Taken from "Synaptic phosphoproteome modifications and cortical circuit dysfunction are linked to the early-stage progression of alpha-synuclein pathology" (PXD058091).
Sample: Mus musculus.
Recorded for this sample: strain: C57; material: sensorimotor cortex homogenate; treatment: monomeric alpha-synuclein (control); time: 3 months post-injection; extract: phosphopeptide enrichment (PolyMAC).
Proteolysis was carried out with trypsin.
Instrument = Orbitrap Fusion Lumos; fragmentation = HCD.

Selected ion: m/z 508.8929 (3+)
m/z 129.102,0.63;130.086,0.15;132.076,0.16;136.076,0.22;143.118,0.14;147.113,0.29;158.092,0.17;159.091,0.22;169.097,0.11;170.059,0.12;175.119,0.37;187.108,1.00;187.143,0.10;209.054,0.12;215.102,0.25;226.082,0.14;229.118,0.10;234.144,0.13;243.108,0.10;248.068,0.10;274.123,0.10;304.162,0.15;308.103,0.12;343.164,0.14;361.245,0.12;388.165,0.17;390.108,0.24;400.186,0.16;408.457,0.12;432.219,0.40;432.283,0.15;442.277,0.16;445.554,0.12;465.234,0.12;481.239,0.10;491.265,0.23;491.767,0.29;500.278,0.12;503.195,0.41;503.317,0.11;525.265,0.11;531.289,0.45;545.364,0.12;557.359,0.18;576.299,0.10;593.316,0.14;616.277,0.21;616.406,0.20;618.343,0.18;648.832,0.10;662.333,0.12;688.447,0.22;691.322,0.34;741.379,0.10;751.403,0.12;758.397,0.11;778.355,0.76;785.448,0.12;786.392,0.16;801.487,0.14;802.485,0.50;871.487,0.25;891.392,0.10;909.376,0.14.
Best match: LC(cam)NDLMSC(cam)VQER
Probability correct: 99%
Molecular formula: C59H101N19O22S3; Mass error: +2.5 ppm; Protein's organism: Mus musculus; Measured neutral mass: 1523.657 Da
Fragment matches: [(175.12, "y1 +R"), (304.16, "y2 +E"), (432.22, "y3 +Q"), (531.29, "y4 +V"), (691.32, "y5 +C(cam)"), (778.36, "y6 +S"), (274.12, "b2 +LC(cam)"), (388.17, "b3 +N"), (503.20, "b4 +D"), (616.28, "b5 +L"), (158.09, "y1-NH3"), (891.39, "y7-H2O"), (343.16, "NDL internal"), (390.11, "C(cam)ND internal")]